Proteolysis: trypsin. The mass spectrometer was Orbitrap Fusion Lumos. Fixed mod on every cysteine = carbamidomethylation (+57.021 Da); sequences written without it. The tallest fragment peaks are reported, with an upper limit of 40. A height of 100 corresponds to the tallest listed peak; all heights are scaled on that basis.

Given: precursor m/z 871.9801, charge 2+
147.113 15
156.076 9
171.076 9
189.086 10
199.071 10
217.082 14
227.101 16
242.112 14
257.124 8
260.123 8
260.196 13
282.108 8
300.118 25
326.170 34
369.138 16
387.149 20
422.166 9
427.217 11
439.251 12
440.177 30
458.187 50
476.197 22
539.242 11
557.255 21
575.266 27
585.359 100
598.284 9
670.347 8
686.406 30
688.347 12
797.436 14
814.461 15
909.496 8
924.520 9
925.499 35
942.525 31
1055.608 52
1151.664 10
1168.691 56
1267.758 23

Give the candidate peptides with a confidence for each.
{"DTTSAVLIQQTPEVIK": "99%"}

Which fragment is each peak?
147.113 y1
189.086 a2
199.071 b2-H2O
217.082 b2
227.101 internal-PE
242.112 internal-TSA-H2O
257.124 internal-QQ
260.123 internal-TSA
260.196 y2
300.118 b3-H2O
326.170 internal-PEV
387.149 b4-H2O
427.217 internal-TPEV
439.251 internal-PEVI
458.187 b5-H2O
476.197 b5
557.255 b6-H2O
575.266 b6
585.359 y5
686.406 y6
688.347 b7
797.436 y7-NH3
814.461 y7
924.520 y8-H2O
925.499 y8-NH3
942.525 y8
1055.608 y9
1151.664 y10-NH3
1168.691 y10
1267.758 y11

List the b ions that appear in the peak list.
b2, b5, b6 and b7.

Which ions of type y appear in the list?
y1, y2, y5, y6, y7, y8, y9, y10 and y11.